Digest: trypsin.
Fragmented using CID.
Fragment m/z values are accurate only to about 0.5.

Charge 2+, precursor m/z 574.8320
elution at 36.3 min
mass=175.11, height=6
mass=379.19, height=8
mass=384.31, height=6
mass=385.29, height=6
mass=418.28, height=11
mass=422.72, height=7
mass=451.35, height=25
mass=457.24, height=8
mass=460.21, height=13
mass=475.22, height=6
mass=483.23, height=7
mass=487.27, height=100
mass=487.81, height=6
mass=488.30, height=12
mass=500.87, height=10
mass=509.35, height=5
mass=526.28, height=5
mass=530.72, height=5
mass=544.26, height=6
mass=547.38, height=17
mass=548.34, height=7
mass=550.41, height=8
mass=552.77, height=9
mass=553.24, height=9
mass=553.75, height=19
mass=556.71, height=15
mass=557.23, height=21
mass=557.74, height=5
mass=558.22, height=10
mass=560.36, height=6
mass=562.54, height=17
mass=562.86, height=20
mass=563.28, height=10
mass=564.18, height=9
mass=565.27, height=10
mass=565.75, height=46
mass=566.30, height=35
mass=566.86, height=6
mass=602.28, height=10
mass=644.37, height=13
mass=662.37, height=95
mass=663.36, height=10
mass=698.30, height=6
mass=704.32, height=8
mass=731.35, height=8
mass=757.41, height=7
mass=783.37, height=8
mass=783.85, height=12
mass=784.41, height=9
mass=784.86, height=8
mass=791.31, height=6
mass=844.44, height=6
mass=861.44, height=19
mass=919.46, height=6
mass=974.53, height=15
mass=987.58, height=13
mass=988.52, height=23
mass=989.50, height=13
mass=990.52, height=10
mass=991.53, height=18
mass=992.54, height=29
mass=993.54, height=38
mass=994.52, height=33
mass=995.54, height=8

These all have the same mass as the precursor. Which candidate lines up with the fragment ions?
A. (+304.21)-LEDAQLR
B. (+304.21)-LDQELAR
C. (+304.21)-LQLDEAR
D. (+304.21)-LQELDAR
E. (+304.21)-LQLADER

(+304.21)-LEDAQLR, labeled A. For the b and y ions, the match counts are 9 for A, 5 for B, 4 for C, 4 for D and 4 for E.

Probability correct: 95%
Fragment assignments: y1 = 175.11 | b1 = 418.28 | y4 = 487.27 | b2 = 547.38 | b2 M+1 = 548.34 | prec-H2O 2+ = 565.75 | y5 = 602.28 | b3-H2O = 644.37 | b3 = 662.37 | b3 M+1 = 663.36 | y6 = 731.35 | b5-NH3 = 844.44 | b5 = 861.44 | b6 = 974.53